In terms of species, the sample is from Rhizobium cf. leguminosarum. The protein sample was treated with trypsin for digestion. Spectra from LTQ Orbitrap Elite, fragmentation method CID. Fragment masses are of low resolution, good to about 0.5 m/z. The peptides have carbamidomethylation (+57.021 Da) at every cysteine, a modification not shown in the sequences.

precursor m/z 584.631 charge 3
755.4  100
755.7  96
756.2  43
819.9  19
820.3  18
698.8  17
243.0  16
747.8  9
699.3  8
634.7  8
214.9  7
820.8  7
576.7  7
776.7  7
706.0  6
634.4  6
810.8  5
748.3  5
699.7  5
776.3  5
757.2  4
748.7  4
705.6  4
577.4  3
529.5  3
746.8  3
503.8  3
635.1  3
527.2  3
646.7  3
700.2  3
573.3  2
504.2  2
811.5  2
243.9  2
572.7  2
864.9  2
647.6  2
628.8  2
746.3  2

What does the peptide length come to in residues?
15 residues in total.

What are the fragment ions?
527.2 y9++, 576.7 y10++ +V, 634.4 y11++ +D, 698.8 y12++ +E, 755.4 y13++ +L, 819.9 y14++ +E, 243.0 b2 +IE, 699.3 b6

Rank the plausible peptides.
IELEDVNDHLIEQGK
Certainty: 99%

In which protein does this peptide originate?
DNA-directed RNA polymerase subunit beta' (rpoC, A0A179BYT6, Rhizobium leguminosarum), residues 1278 to 1292; it is shared, with other genes numbering 1.

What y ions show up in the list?
y9, y10, y11, y12, y13 and y14.

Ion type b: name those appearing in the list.
b2 and b6.